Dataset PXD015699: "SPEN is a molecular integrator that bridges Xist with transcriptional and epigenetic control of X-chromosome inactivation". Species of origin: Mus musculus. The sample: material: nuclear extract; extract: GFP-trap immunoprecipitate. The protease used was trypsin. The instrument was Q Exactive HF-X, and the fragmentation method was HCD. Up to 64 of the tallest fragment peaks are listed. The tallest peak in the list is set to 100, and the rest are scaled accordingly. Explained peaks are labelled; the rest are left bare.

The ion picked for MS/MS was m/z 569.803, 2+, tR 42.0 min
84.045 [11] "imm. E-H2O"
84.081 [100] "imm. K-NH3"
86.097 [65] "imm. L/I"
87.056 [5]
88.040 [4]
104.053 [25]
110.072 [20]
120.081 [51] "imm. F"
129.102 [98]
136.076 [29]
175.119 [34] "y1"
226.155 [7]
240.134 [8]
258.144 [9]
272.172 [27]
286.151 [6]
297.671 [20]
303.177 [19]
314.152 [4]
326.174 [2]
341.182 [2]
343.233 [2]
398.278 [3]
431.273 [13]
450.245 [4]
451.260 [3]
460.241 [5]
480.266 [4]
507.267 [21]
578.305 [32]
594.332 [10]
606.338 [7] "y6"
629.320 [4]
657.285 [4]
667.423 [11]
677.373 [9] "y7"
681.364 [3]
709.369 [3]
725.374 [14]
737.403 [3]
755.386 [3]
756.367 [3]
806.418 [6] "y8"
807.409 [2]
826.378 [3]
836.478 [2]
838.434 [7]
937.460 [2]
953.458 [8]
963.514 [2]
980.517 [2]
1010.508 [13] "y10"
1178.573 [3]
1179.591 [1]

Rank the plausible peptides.
KGFEAGGFLGR
Certainty: 99%
Could also be: none